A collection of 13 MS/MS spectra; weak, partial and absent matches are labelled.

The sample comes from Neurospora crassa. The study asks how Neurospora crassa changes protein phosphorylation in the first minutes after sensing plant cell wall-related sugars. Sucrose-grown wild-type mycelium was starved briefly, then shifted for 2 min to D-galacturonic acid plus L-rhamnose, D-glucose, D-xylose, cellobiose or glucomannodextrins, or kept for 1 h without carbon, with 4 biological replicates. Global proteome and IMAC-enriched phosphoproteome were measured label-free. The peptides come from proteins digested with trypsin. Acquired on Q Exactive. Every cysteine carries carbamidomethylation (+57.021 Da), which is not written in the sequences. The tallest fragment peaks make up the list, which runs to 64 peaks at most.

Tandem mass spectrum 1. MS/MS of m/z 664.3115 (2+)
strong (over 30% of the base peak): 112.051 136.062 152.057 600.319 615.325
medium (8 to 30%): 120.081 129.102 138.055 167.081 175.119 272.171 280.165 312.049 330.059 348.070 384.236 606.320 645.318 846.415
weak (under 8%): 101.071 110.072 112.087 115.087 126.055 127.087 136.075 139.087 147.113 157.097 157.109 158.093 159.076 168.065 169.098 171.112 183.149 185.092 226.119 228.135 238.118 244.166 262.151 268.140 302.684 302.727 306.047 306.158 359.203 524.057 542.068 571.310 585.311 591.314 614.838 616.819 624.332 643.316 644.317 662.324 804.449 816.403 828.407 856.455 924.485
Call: VQRPSLSSS[Phospho]MR
Match confidence: 0.30
Alternative assignments: VQRPSLS[Phospho]SSMR (prob. 0.30); VQRPSLSS[Phospho]SMR (prob. 0.20); VQRPS[Phospho]LSSSMR (prob. 0.15)
Protein's organism: Neurospora crassa
Interpreted peaks for the leading candidate:
175.119	y(1)
306.158	y(2)
228.135	b(2)
384.236	b(3)
157.109	y(1)-H2O
158.093	y(1)-NH3
662.324	y(6)-H3PO4
846.415	y(8)-H3PO4
924.485	b(9)-H3PO4
615.325	precursor-H3PO4++
101.071	imm(Q)
112.087	imm(R-NH3)

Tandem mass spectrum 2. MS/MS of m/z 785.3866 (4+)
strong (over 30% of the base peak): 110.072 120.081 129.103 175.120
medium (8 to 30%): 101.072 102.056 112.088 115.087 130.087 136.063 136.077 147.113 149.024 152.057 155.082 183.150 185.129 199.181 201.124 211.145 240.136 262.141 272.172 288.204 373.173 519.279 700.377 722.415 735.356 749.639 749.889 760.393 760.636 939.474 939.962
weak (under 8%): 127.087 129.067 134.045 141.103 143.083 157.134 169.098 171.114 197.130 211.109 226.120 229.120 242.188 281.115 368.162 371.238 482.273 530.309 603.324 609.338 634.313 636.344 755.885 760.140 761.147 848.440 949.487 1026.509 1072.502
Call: YPLRPHHS[Phospho]LSGGRPASLSTSQEPSAAAQR
Match confidence: 0.25
Alternative assignments: YPLRPHHSLS[Phospho]GGRPASLSTSQEPSAAAQR (prob. 0.15); YPLRPHHSLSGGRPAS[Phospho]LSTSQEPSAAAQR (prob. 0.10)
Interpreted peaks for the leading candidate:
175.120	y(1)
603.324	y(6)
700.377	y(7)
530.309	b(4)
939.474	y(9)-H2O
1026.509	y(10)-H2O
848.440	b(16)-H3PO4++
101.072	imm(Q)
102.056	imm(E)
110.072	imm(H)
112.088	imm(R-NH3)
136.077	imm(Y)

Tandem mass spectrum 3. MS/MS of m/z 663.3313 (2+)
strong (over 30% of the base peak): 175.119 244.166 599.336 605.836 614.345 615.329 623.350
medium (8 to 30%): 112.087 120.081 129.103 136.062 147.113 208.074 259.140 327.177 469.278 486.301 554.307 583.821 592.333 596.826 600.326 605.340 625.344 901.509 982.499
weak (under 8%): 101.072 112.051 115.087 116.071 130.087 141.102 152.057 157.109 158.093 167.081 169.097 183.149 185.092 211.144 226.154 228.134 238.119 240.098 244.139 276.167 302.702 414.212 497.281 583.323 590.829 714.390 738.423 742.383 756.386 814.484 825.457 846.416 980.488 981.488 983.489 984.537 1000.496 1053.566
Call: RST[Phospho]SSQLPITR
Match confidence: 0.80
Alternative assignments: RS[Phospho]TSSQLPITR (prob. 0.10); RSTS[Phospho]SQLPITR (prob. 0.05)
Protein's organism: Neurospora crassa
Interpreted peaks for the leading candidate:
175.119	y(1)
276.167	y(2)
486.301	y(4)
814.484	y(7)
901.509	y(8)
244.139	b(2)
157.109	y(1)-H2O
158.093	y(1)-NH3
259.140	y(2)-NH3
469.278	y(4)-NH3
984.537	y(9)-H3PO4
327.177	b(3)-H3PO4
414.212	b(4)-H3PO4
742.383	b(7)-H3PO4
1053.566	b(10)-H3PO4
614.345	precursor-H3PO4++
101.072	imm(Q)
112.087	imm(R-NH3)

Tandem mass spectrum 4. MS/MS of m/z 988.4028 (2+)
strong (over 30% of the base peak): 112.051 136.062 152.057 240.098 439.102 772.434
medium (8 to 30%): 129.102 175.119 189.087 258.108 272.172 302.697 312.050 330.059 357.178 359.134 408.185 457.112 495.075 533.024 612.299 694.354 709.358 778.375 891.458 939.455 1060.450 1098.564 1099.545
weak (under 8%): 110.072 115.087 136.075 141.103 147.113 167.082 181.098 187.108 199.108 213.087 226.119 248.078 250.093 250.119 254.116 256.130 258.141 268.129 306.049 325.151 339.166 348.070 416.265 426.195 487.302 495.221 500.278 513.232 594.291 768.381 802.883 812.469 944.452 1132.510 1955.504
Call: STSVSSVST[Phospho]PSS[Phospho]PSSYQK
Match confidence: 0.25
Alternative assignments: STSVSSVS[Phospho]TPSS[Phospho]PSSYQK (prob. 0.20); STSVSS[Phospho]VSTPSS[Phospho]PSSYQK (prob. 0.10); STS[Phospho]VSSVSTPSS[Phospho]PSSYQK (prob. 0.10)
Interpreted peaks for the leading candidate:
147.113	y(1)
612.299	y(5)
709.358	y(6)
189.087	b(2)
129.102	y(1)-H2O
594.291	y(5)-H2O
778.375	y(7)-H3PO4
258.108	b(3)-H2O
357.178	b(4)-H2O
136.075	imm(Y)

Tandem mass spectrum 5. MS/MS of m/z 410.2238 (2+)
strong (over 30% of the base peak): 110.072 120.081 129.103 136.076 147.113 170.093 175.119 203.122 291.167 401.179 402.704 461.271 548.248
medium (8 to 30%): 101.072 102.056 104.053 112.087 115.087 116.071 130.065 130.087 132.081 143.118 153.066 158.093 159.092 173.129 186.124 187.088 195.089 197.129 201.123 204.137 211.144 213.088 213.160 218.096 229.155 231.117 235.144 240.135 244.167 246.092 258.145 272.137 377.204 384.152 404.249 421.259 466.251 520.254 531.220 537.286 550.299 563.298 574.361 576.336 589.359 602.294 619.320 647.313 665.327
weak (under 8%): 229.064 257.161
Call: NMIGISGK
Match confidence: 0.99
Protein's organism: Neurospora crassa
Interpreted peaks:
147.113	y(1)
204.137	y(2)
291.167	y(3)
404.249	y(4)
461.271	y(5)
574.361	y(6)
246.092	b(2)
129.103	y(1)-H2O
130.087	y(1)-NH3
186.124	y(2)-H2O
229.064	b(2)-NH3
218.096	a(2)
104.053	imm(M)

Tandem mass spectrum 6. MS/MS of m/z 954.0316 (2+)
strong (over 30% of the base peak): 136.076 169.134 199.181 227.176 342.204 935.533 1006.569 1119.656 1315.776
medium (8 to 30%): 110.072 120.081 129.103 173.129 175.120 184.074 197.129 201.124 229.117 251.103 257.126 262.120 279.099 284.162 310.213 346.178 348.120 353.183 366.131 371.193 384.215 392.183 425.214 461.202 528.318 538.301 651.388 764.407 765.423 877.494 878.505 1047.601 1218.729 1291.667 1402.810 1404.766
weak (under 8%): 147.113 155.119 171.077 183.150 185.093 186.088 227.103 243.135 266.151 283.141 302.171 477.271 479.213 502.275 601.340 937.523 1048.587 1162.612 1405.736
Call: ILDYSPVLAGLNLLSYR
Match confidence: 0.99
Protein's organism: Neurospora crassa
Interpreted peaks:
175.120	y(1)
425.214	y(3)
538.301	y(4)
651.388	y(5)
765.423	y(6)
878.505	y(7)
935.533	y(8)
1006.569	y(9)
1119.656	y(10)
1218.729	y(11)
1315.776	y(12)
1402.810	y(13)
227.176	b(2)
342.204	b(3)
199.181	a(2)
169.134	int(PV-CO)
173.129	int(LS-CO)
185.093	int(SP)
197.129	int(PV)
201.124	int(LS)
229.117	int(LD)
251.103	int(YS)
266.151	int(SPV-H2O)
279.099	int(DY)
284.162	int(SPV)
310.213	int(PVL)
348.120	int(DYS-H2O)
366.131	int(DYS)
392.183	int(LDY)
477.271	int(LLSY)
479.213	int(LDYS)
136.076	imm(Y)

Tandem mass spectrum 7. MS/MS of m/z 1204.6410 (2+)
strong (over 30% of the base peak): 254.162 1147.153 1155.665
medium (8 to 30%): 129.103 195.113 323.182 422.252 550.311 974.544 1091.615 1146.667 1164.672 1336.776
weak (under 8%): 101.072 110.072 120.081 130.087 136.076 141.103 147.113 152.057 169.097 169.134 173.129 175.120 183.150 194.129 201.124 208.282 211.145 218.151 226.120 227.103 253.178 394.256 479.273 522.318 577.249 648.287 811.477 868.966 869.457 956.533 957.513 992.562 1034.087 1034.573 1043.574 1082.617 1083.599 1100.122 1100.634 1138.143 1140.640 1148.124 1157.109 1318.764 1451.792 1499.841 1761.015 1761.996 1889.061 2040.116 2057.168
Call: RPS[Phospho]VGAPLVDIQGGVAPAGVSRPK
Match confidence: 0.90
Protein's organism: Neurospora crassa
Interpreted peaks:
147.113	y(1)
811.477	y(8)
1336.776	y(14)
1451.792	y(15)
1761.015	y(18)
1889.061	y(20)
254.162	b(2)
577.249	b(5)
648.287	b(6)
129.103	y(1)-H2O
130.087	y(1)-NH3
1318.764	y(14)-H2O
2057.168	y(22)-H3PO4
323.182	b(3)-H3PO4
422.252	b(4)-H3PO4
479.273	b(5)-H3PO4
550.311	b(6)-H3PO4
974.544	b(10)-H3PO4
1499.841	b(16)-H3PO4
1034.087	b(22)-H3PO4++
1082.617	b(23)-H3PO4++
1155.665	precursor-H3PO4++
141.103	int(AP-CO)
169.097	int(AP)
183.150	int(PL-CO)
211.145	int(PL)
226.120	int(GAP)
101.072	imm(Q)

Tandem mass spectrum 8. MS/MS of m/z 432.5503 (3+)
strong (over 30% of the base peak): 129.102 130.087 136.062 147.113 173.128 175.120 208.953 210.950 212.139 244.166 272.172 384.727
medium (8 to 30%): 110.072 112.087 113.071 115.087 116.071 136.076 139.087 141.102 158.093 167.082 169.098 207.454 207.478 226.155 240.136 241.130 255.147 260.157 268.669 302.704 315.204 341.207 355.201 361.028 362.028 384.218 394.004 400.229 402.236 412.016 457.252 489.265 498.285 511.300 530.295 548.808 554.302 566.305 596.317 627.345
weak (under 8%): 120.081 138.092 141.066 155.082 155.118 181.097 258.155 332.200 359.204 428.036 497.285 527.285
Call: TTRPAS[Phospho]ISSAPK
Match confidence: 0.98
Protein's organism: Neurospora crassa
Interpreted peaks:
147.113	y(1)
244.166	y(2)
315.204	y(3)
402.236	y(4)
489.265	y(5)
359.204	b(3)
129.102	y(1)-H2O
130.087	y(1)-NH3
226.155	y(2)-H2O
498.285	y(10)-H3PO4++
548.808	y(11)-H3PO4++
255.147	b(5)-H2O++
596.317	b(6)-H3PO4
355.201	b(7)-H3PO4++
112.087	imm(R-NH3)

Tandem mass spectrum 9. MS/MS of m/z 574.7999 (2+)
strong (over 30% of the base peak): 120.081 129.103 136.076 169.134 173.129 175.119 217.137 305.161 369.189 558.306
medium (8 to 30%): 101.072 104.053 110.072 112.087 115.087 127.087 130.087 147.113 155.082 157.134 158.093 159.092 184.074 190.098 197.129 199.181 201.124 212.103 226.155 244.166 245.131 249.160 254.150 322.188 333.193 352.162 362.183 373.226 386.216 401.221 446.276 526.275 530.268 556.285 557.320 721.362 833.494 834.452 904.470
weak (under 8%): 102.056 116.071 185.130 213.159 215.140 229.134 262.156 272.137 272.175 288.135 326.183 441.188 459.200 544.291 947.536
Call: IMGNTWIWK
Match confidence: 0.90
Protein's organism: Neurospora crassa
Interpreted peaks:
147.113	y(1)
333.193	y(2)
446.276	y(3)
904.470	y(7)
245.131	b(2)
129.103	y(1)-H2O
130.087	y(1)-NH3
217.137	a(2)
104.053	imm(M)
159.092	imm(W)

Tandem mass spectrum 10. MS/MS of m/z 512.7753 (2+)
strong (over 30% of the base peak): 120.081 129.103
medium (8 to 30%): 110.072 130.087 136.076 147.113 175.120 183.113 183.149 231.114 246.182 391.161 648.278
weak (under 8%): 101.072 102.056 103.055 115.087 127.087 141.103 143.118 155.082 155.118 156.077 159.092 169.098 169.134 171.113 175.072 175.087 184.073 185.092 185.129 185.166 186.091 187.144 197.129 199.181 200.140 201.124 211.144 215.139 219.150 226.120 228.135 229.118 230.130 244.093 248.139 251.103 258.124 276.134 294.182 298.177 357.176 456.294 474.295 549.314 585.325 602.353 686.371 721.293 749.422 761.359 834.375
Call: QFFQDLVK
Match confidence: 0.99
Protein's organism: Neurospora crassa
Interpreted peaks:
147.113	y(1)
246.182	y(2)
474.295	y(4)
602.353	y(5)
749.422	y(6)
276.134	b(2)
129.103	y(1)-H2O
130.087	y(1)-NH3
585.325	y(5)-NH3
258.124	b(2)-H2O
648.278	b(5)-H2O
761.359	b(6)-H2O
101.072	a(1)
248.139	a(2)
357.176	int(QDL)
391.161	int(FQD)
120.081	imm(F)

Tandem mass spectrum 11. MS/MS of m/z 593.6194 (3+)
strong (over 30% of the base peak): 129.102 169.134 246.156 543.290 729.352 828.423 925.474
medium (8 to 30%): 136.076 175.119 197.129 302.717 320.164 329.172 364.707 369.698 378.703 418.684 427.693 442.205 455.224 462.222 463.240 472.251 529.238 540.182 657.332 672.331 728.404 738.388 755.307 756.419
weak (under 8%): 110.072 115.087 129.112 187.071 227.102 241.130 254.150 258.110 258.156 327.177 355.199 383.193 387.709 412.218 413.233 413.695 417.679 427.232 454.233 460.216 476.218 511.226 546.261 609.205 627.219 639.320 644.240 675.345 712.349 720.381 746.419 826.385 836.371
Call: TRS[Phospho]DSKVPVGEAPEAR
Match confidence: 0.95
Protein's organism: Neurospora crassa
Interpreted peaks:
175.119	y(1)
246.156	y(2)
472.251	y(4)
543.290	y(5)
672.331	y(6)
729.352	y(7)
828.423	y(8)
925.474	y(9)
463.240	y(9)++
258.156	b(2)
540.182	b(4)
627.219	b(5)
755.307	b(6)
427.693	b(7)++
476.218	b(8)++
455.224	y(4)-NH3
241.130	b(2)-NH3
327.177	b(3)-H3PO4
442.205	b(4)-H3PO4
529.238	b(5)-H3PO4
609.205	b(5)-H2O
657.332	b(6)-H3PO4
329.172	b(6)-H3PO4++
836.371	b(7)-H2O
378.703	b(7)-H3PO4++
418.684	b(7)-H2O++
427.232	b(8)-H3PO4++
169.134	int(VP-CO)
187.071	int(GE)
197.129	int(VP)
227.102	int(PE)
254.150	int(PVG)
258.110	int(GEA)
383.193	int(PVGE)
454.233	int(PVGEA)
129.112	imm(R)

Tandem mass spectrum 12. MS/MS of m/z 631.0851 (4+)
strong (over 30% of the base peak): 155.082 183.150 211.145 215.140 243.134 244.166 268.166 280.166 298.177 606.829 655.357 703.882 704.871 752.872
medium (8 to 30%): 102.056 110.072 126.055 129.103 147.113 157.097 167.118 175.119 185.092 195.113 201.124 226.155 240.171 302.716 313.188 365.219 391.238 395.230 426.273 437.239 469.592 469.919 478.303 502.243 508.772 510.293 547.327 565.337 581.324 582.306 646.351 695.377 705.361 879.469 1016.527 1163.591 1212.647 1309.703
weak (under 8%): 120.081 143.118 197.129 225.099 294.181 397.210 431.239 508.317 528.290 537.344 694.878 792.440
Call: LEPGIPISPLPPPVHSHASALS[Phospho]PK
Match confidence: 0.95
Protein's organism: Neurospora crassa
Interpreted peaks:
147.113	y(1)
244.166	y(2)
752.872	y(14)++
243.134	b(2)
397.210	b(4)
510.293	b(5)
129.103	y(1)-H2O
226.155	y(2)-H2O
313.188	y(3)-H3PO4
157.097	y(3)-H3PO4++
426.273	y(4)-H3PO4
792.440	y(8)-H3PO4
879.469	y(9)-H3PO4
1016.527	y(10)-H3PO4
508.772	y(10)-H3PO4++
1212.647	y(12)-H3PO4
606.829	y(12)-H3PO4++
1309.703	y(13)-H3PO4
655.357	y(13)-H3PO4++
703.882	y(14)-H3PO4++
215.140	a(2)
155.082	int(PG)
167.118	int(PP-CO)
183.150	int(IP-CO)
185.092	int(SP)
195.113	int(PP)
197.129	int(PV)
201.124	int(IS)
211.145	int(IP)
225.099	int(HS)
268.166	int(PGI)
280.166	int(PIS-H2O)
294.181	int(PPV)
298.177	int(PIS)
365.219	int(PGIP)
395.230	int(PISP)
431.239	int(PPVH)
478.303	int(PGIPI)
508.317	int(PISPL)
528.290	int(PPPVH)
565.337	int(PGIPIS)
102.056	imm(E)
110.072	imm(H)

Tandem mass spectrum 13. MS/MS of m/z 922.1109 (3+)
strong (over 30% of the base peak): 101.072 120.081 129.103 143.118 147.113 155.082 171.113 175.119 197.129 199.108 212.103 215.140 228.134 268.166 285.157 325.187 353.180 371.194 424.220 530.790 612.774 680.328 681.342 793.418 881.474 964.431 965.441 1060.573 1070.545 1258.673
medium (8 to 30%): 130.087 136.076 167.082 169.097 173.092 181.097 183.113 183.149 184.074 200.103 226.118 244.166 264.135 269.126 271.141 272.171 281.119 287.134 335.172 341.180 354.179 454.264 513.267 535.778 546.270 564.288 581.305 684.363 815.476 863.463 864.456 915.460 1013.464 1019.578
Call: LNGINS[Phospho]PPAS[Phospho]PNLAPTPGLLTSDMVK
Match confidence: 0.85
Protein's organism: Neurospora crassa
Interpreted peaks:
147.113	y(1)
680.328	y(6)
793.418	y(7)
1060.573	y(10)
530.790	y(10)++
1258.673	y(12)
228.134	b(2)
285.157	b(3)
129.103	y(1)-H2O
130.087	y(1)-NH3
268.166	int(PGL)
325.187	int(PNL)
353.180	int(PTPG)